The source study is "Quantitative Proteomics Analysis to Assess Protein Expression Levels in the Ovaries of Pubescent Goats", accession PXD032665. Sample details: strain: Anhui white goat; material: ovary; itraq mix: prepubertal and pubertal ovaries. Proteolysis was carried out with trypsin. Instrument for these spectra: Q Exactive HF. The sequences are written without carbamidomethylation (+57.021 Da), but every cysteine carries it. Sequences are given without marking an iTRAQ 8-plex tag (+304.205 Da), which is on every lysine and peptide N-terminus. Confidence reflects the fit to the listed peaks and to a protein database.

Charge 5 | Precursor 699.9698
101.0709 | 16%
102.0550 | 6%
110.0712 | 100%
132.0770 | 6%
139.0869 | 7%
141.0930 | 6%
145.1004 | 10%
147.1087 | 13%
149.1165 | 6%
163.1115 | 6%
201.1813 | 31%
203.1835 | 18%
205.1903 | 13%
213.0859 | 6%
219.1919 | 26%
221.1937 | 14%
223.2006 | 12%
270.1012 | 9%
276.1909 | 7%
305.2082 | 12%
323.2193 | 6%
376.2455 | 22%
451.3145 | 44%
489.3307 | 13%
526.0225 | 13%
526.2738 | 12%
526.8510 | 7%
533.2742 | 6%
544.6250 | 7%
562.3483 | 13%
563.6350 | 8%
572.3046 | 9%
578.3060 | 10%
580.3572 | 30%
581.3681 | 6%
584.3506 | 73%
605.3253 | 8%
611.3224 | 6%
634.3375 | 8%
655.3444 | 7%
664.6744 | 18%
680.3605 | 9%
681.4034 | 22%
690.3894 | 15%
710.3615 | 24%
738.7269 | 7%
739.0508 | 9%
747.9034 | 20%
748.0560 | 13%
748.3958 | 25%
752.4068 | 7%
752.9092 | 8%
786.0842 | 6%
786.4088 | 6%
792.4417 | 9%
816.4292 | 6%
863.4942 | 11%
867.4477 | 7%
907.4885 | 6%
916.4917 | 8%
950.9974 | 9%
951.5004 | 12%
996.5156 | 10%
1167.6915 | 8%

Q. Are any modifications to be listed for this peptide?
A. No modification to report.

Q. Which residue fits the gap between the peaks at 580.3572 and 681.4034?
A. The distance between the peaks is 101.0462, which fits the residue mass of threonine (T), 101.0477.

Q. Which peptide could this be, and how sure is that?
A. AIMKDPDDHTVCHLLFANQTEK
Probability: 99%

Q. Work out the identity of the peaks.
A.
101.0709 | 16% Imm-Q
102.0550 | 6% Imm-E
110.0712 | 100% Imm-H
132.0770 | 6% n/a
139.0869 | 7% n/a
141.0930 | 6% n/a
145.1004 | 10% n/a
147.1087 | 13% n/a
149.1165 | 6% n/a
163.1115 | 6% n/a
201.1813 | 31% n/a
203.1835 | 18% n/a
205.1903 | 13% n/a
213.0859 | 6% internal-DP
219.1919 | 26% n/a
221.1937 | 14% n/a
223.2006 | 12% n/a
270.1012 | 9% n/a
276.1909 | 7% n/a
305.2082 | 12% cleaved tag
323.2193 | 6% n/a
376.2455 | 22% b1
451.3145 | 44% y1
489.3307 | 13% b2
526.0225 | 13% n/a
526.2738 | 12% n/a
526.8510 | 7% n/a
533.2742 | 6% n/a
544.6250 | 7% b9(3+)
562.3483 | 13% y2-H2O
563.6350 | 8% n/a
572.3046 | 9% n/a
578.3060 | 10% b10(3+)
580.3572 | 30% y2
581.3681 | 6% n/a
584.3506 | 73% b5(2+)
605.3253 | 8% n/a
611.3224 | 6% b11(3+)
634.3375 | 8% n/a
655.3444 | 7% n/a
664.6744 | 18% b12(3+)
680.3605 | 9% n/a
681.4034 | 22% y3
690.3894 | 15% b7(2+)
710.3615 | 24% b13(3+)
738.7269 | 7% n/a
739.0508 | 9% n/a
747.9034 | 20% b8(2+)
748.0560 | 13% b14(3+)
748.3958 | 25% b14(3+) iso1
752.4068 | 7% n/a
752.9092 | 8% y10(2+)
786.0842 | 6% n/a
786.4088 | 6% n/a
792.4417 | 9% y4-NH3
816.4292 | 6% b9(2+)
863.4942 | 11% n/a
867.4477 | 7% n/a
907.4885 | 6% b11-H2O(2+)
916.4917 | 8% b11(2+)
950.9974 | 9% n/a
951.5004 | 12% n/a
996.5156 | 10% b12(2+)
1167.6915 | 8% b5

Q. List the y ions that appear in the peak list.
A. y1, y2, y3 and y10.

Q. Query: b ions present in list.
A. b1, b2, b5, b7, b8, b9, b10, b11, b12, b13 and b14.

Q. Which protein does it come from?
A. NADH-cytochrome b5 reductase 3 (A0A8C2N7R3), residues 207 to 228 (not unique: other genes encoding it, 9).

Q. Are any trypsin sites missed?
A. Number missed: 1, directly after K4.